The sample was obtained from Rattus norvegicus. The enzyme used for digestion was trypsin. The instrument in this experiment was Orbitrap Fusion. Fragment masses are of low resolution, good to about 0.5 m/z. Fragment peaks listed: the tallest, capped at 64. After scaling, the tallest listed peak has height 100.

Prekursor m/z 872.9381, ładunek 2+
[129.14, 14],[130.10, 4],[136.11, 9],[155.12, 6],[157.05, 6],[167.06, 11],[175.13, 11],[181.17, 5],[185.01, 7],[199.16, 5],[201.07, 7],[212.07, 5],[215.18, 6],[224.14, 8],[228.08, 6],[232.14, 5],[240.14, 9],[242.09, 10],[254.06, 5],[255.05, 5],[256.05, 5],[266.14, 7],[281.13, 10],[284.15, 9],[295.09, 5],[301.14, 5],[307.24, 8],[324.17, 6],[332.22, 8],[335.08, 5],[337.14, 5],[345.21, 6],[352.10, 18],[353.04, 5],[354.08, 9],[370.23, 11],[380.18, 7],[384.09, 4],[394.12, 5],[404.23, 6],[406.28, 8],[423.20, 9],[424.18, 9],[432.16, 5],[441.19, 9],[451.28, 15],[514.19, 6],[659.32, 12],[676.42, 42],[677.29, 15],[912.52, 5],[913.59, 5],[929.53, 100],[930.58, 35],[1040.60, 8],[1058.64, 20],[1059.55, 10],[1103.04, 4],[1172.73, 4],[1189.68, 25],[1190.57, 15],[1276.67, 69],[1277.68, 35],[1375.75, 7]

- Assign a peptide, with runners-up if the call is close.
  * AGGPSVSMEPGVPFSIGR, high

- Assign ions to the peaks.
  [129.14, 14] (b2),[130.10, 4] (?),[136.11, 9] (?),[155.12, 6] (?),[157.05, 6] (y1-H2O),[167.06, 11] (?),[175.13, 11] (y1),[181.17, 5] (?),[185.01, 7] (?),[199.16, 5] (?),[201.07, 7] (?),[212.07, 5] (?),[215.18, 6] (y2-NH3),[224.14, 8] (?),[228.08, 6] (?),[232.14, 5] (y2),[240.14, 9] (?),[242.09, 10] (?),[254.06, 5] (?),[255.05, 5] (?),[256.05, 5] (?),[266.14, 7] (b4-NH3),[281.13, 10] (?),[284.15, 9] (?),[295.09, 5] (?),[301.14, 5] (?),[307.24, 8] (?),[324.17, 6] (?),[332.22, 8] (?),[335.08, 5] (?),[337.14, 5] (?),[345.21, 6] (y3),[352.10, 18] (b5-H2O),[353.04, 5] (b5-H2O M+1),[354.08, 9] (?),[370.23, 11] (b5),[380.18, 7] (?),[384.09, 4] (?),[394.12, 5] (?),[404.23, 6] (?),[406.28, 8] (?),[423.20, 9] (?),[424.18, 9] (?),[432.16, 5] (y4),[441.19, 9] (a6),[451.28, 15] (b6-H2O),[514.19, 6] (?),[659.32, 12] (a8),[676.42, 42] (y6),[677.29, 15] (y6 M+1),[912.52, 5] (y9-NH3),[913.59, 5] (?),[929.53, 100] (y9),[930.58, 35] (y9 M+1),[1040.60, 8] (y10-H2O),[1058.64, 20] (y10),[1059.55, 10] (y10 M+1),[1103.04, 4] (?),[1172.73, 4] (?),[1189.68, 25] (y11),[1190.57, 15] (y11 M+1),[1276.67, 69] (y12),[1277.68, 35] (y12 M+1),[1375.75, 7] (y13)

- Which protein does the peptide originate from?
  DM1 locus, WD repeat containing (Dmwd, F1M3D2), residues 497 to 514; number of other genes with the same peptide: 1.